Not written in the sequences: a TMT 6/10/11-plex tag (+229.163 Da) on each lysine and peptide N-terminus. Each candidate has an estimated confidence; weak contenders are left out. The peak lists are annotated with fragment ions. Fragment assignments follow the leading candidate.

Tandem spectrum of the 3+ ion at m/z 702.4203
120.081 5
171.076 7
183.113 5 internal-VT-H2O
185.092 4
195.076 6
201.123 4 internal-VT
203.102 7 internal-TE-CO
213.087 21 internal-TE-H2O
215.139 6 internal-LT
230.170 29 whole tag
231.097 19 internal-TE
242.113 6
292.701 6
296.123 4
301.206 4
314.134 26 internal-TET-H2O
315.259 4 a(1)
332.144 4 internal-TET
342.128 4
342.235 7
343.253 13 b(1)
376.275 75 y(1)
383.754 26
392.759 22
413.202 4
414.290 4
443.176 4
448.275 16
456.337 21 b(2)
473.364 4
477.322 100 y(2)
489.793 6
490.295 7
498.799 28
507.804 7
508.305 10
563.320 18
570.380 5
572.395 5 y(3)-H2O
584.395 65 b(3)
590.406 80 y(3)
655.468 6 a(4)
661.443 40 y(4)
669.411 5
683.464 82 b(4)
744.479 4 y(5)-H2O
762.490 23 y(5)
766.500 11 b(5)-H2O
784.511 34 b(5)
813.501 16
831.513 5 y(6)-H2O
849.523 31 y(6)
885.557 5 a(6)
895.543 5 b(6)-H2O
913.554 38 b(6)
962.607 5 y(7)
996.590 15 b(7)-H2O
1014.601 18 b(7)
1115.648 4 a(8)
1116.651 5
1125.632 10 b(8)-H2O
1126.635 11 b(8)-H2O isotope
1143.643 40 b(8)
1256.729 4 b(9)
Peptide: LLQVTETELSTALTK, confident
Modified residues: only the fixed ones | Formula: C88[13C]8H167N19[15N]2O30 | Calculated mass: 2104.2397 Da | Explained intensity: 79% | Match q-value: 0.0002 | Organism: Drosophila melanogaster | Observed mass: 2104.239 Da | Stretches of unproven order: none

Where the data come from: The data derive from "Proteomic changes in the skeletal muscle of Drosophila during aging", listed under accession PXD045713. The origin of the sample is Drosophila melanogaster. Sample conditions: run type: fraction series; strain: w1118; material: thorax (skeletal muscle), male; mixed conditions: age 1 week and 8 weeks; fraction: 2. Proteins were subjected to digestion with trypsin. Fragmentation by HCD; spectra measured on Orbitrap Fusion.